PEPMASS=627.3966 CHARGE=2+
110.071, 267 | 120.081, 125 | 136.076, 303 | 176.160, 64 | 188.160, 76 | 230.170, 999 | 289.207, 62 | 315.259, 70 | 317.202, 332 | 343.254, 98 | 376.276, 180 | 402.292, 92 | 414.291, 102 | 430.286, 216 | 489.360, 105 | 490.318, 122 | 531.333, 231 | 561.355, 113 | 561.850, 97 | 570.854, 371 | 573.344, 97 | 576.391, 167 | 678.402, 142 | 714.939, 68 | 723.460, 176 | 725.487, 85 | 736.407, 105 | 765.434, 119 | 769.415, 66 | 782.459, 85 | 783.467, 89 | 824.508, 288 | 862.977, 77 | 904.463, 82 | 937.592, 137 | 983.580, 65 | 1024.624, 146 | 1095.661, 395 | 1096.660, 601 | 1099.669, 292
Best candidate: (+229.16)-SITFSK(+229.16)L
Confidence: almost certain
Mods: a TMT 6/10/11-plex tag on the N-terminus and a TMT 6/10/11-plex tag on K6 | Chemical formula: C53[13C]8H102N10[15N]2O15 | Calculated mass: 1252.7797 Da | Error: -0.8 ppm | Explained intensity: 45% | Bond coverage: 6 of 6 | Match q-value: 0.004 | Source protein: Delta(3,5)-Delta(2,4)-dienoyl-CoA isomerase, mitochondrial (Ech1, O35459) | Location: 321-327 | Observed mass: 1252.779 Da | Order not fixed by the main ion series: none
Fragment assignments: 489.36 (y2), 576.39 (y3), 723.46 (y4), 824.51 (y5), 937.59 (y6), 317.20 (b1), 430.29 (b2), 531.33 (b3), 678.40 (b4), 765.43 (b5), 561.85 (b6²⁺), 289.21 (a1), 402.29 (a2), 120.08 (immonium F), 230.17 (tag ion)

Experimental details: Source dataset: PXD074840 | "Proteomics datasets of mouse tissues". Species of origin: Mus musculus. Protein digestion was performed with trypsin. Spectra from Orbitrap Exploris 240, fragmentation method HCD.